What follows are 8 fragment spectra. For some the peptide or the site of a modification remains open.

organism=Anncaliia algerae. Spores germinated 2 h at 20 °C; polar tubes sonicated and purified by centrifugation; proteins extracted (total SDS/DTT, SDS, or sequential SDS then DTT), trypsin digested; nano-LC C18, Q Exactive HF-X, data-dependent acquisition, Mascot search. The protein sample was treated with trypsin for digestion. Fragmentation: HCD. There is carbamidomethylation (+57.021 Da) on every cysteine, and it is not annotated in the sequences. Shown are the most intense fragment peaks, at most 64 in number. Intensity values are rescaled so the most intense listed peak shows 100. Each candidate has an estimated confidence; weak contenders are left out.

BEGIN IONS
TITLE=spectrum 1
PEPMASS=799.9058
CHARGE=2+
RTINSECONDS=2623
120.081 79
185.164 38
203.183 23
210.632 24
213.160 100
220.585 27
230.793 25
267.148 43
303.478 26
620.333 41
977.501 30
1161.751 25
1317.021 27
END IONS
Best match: VLFFDELDSIASSR
Reliability: 60%
Other candidates: n/a
Labelled peaks: 620.333 [y6+], 977.501 [y9+], 213.160 [b2+], 185.164 [a2+], 120.081 [Imm-F]

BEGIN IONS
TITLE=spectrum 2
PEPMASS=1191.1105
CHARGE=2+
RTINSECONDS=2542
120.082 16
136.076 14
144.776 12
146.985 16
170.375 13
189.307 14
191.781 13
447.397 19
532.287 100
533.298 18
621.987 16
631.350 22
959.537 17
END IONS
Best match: FAGSLNVDLTEFQTNLVPYPR
Reliability: 60%
Other candidates: n/a
Labelled peaks: 532.287 [y4+], 631.350 [y5+], 959.537 [y8+], 120.082 [Imm-F], 136.076 [Imm-Y]

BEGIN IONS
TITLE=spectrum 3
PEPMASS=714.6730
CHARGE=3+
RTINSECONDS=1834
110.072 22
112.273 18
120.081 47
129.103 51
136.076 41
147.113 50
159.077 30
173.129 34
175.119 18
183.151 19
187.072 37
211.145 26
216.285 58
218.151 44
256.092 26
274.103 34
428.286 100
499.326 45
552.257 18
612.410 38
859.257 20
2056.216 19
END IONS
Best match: GESIFSNASCTTNCLAPLAK via the M+1 peak
Reliability: 90%
Other candidates: n/a
Labelled peaks: 147.113 [y1+], 218.151 [y2+], 428.286 [y4+], 499.326 [y5+], 612.410 [y6+], 187.072 [b2+], 274.103 [b3+], 129.103 [y1-H2O+], 256.092 [b3-H2O+], 159.077 [a2+], 183.151 [int PL-CO], 211.145 [int PL], 120.081 [Imm-F]

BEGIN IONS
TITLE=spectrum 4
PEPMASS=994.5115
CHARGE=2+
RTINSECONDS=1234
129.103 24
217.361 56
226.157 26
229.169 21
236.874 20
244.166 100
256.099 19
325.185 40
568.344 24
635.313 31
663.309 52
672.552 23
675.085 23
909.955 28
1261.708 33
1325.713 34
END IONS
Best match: VAPEEHPVLM(ox)TEAPLNPK
Reliability: 60%
Other candidates: n/a
Labelled peaks: 244.166 [y2+], 568.344 [y5+], 1325.713 [y12+], 663.309 [b6+], 129.103 [y1-H2O+], 226.157 [y2-H2O+], 1261.708 [y12-CH4SO+], 635.313 [a6+], 325.185 [int PLN]

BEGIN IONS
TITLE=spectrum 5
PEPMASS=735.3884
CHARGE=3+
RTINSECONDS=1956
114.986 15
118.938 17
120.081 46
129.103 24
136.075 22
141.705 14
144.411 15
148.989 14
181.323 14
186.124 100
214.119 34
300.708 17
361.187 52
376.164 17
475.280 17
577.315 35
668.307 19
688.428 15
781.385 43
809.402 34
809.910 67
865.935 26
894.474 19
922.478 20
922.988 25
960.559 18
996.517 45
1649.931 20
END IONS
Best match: NVFIIGATNRPDTIDSALMR
Reliability: 90%
Other candidates: n/a
Labelled peaks: 577.315 [y5+], 809.402 [y15++], 865.935 [y16++], 922.478 [y17++], 214.119 [b2+], 361.187 [b3+], 186.124 [a2+], 120.081 [Imm-F]

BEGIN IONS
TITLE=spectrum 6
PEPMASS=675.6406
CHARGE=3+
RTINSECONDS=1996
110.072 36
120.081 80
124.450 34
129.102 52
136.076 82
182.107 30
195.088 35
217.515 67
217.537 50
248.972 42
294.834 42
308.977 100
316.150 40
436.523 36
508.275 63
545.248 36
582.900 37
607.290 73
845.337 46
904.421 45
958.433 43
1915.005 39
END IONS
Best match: GHYTEGAELVDM(ox)VMDSVR
Reliability: 60%
Other candidates: n/a
Labelled peaks: 607.290 [y5+], 195.088 [b2+], 845.337 [b8+], 958.433 [b9+], 904.421 [y8-CH4SO+], 110.072 [Imm-H], 136.076 [Imm-Y]

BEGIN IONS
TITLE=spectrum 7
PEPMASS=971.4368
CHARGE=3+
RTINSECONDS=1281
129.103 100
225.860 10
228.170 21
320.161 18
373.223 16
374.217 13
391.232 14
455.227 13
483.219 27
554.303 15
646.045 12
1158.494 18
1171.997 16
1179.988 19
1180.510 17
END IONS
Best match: KVEVPHAGSMCDLLWSDPDNINGWGD
Reliability: 60%
Other candidates: n/a
Labelled peaks: 1180.510 [y21++], 228.170 [b2+], 1171.997 [y21-NH3++]

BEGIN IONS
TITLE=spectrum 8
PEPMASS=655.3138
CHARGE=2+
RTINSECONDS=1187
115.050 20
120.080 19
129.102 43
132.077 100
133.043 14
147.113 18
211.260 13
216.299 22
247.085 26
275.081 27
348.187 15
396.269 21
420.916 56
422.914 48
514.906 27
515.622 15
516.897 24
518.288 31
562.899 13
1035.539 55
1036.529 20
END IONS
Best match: NCPGSYLGISGGK
Reliability: 90%
Other candidates: n/a
Labelled peaks: 147.113 [y1+], 348.187 [y4+], 518.288 [y6+], 1035.539 [y11+], 275.081 [b2+], 129.102 [y1-H2O+], 247.085 [a2+], 133.043 [Imm-C(cam)]